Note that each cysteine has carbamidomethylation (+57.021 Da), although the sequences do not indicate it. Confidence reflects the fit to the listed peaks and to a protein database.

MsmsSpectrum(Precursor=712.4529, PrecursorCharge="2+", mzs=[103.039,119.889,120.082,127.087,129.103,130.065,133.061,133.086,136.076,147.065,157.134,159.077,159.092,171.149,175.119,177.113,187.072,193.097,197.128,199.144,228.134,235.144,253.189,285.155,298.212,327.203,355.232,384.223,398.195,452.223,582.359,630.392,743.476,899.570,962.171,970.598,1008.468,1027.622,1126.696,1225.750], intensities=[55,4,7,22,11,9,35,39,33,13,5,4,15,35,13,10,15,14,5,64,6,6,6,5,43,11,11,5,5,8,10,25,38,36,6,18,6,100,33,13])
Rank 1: VVVVGAGVIGLLTAR [0.99]
Modifications: none; Molecular formula: C65H118N18O17; Calculated mass: 1422.8922 Da; Bond coverage: 9 of 14; Stretches of unproven order: G10-A14
Assigned peaks:
y11+	1027.62
b2+	199.14
b3+	298.21
y7+	743.48
y9+	899.57
a2+	171.15
y12+	1126.70
y6+	630.39
y10+	970.60
y1+	175.12
y13+	1225.75
VVGA internal	327.20
VVVG internal	355.23
b7+	582.36
VGA internal	228.13
VGAG internal	285.16

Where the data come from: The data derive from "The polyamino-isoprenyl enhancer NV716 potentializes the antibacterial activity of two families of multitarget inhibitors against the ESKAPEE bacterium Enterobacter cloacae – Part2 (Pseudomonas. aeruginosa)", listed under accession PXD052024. The sample comes from Pseudomonas aeruginosa BWHPSA046. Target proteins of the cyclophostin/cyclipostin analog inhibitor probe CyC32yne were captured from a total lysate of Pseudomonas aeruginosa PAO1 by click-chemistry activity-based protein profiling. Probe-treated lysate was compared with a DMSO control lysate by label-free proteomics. Sample conditions: strain: PAO1; material: total cell lysate; extract: streptavidin enrichment of desthiobiotin-clicked proteins. Proteolysis: trypsin. Data were collected on Q Exactive Plus. Charge deconvolution was applied to those fragments whose charge was readable.